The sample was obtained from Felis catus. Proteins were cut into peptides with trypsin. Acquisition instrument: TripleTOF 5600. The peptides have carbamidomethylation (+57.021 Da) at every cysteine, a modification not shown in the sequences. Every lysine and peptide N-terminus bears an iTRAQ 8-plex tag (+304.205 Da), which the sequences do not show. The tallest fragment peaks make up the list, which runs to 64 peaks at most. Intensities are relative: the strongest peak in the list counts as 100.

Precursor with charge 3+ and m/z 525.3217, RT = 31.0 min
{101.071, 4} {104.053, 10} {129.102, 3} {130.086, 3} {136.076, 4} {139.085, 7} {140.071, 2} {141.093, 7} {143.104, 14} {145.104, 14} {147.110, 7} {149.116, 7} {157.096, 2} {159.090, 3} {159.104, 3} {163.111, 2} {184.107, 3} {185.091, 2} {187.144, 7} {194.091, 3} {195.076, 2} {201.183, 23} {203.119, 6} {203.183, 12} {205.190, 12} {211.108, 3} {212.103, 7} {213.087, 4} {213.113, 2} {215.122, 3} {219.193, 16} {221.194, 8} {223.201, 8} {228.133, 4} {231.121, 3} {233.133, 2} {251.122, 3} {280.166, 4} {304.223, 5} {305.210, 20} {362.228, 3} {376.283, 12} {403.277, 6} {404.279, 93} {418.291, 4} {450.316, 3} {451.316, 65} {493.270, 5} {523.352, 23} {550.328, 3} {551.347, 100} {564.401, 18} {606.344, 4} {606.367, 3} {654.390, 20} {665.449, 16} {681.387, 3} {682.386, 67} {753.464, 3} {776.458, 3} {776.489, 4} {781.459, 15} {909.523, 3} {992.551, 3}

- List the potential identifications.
  VFMVQTIK (very high)

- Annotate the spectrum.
  - 451.316: y1
- 564.401: y2
- 665.449: y3
- 404.279: b1
- 551.347: b2
- 682.386: b3
- 781.459: b4
- 909.523: b5
- 776.489: y4-NH3
- 992.551: b6-H2O
- 376.283: a1
- 523.352: a2
- 654.390: a3
- 753.464: a4
- 228.133: int. VQ
- 101.071: Q immonium
- 104.053: M immonium
- 305.210: whole tag

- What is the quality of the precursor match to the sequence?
  The mass error is -5.7 ppm, as the calculated m/z is 525.3247.

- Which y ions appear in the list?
  y1, y2 and y3.